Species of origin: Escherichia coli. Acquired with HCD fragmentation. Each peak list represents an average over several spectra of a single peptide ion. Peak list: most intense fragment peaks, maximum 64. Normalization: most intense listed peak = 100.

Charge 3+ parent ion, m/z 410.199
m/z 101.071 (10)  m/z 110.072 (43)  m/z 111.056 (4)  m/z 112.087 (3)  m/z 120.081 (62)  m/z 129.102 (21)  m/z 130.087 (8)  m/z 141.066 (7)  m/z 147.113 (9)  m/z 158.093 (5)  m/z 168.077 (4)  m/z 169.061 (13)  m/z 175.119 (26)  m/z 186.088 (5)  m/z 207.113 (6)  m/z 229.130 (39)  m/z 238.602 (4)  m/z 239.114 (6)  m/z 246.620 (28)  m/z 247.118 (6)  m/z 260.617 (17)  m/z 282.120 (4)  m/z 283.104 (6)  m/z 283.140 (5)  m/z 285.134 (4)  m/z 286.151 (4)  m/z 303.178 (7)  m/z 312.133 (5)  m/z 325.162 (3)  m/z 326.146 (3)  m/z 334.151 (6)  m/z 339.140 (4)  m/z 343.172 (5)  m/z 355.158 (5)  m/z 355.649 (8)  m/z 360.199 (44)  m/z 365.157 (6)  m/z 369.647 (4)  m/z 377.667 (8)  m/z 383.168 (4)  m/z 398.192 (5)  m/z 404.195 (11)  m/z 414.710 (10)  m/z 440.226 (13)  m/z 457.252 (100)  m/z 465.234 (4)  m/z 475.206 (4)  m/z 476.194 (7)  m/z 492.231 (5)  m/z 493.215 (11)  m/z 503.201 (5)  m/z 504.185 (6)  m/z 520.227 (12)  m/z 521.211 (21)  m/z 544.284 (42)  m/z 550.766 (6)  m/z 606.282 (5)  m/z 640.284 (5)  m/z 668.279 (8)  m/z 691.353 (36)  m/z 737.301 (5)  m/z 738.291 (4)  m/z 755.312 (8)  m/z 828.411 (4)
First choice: QGNTHFSPGQR [very high]
Chemical formula: C51H77N19O17 | Monoisotopic mass: 1227.5745 Da | Bonds covered: 10 of 10
What each peak is:
ion	m/z
a1	101.071
Imm-H	110.072
Imm-R-NH3	112.087
Imm-F	120.081
a2	158.093
b2-H2O	168.077
b2-NH3	169.061
y1	175.119
b2	186.088
y4^2	229.130
int TH	239.114
b5-H2O^2	260.617
b3-H2O	282.120
b3-NH3	283.104
int PGQ	283.140
int HF	285.134
y2-NH3	286.151
y2	303.178
b6-H2O^2	334.151
y3-NH3	343.172
y3	360.199
b7-H2O^2	377.667
b4-H2O	383.168
precursor-H2O^3	404.195
y7^2	414.710
y4-NH3	440.226
y4	457.252
y8^2	465.234
b5-H2O	520.227
b5-NH3	521.211
y5	544.284
y10^2	550.766
b6-NH3	668.279
y6	691.353
b7-NH3	755.312
y7	828.411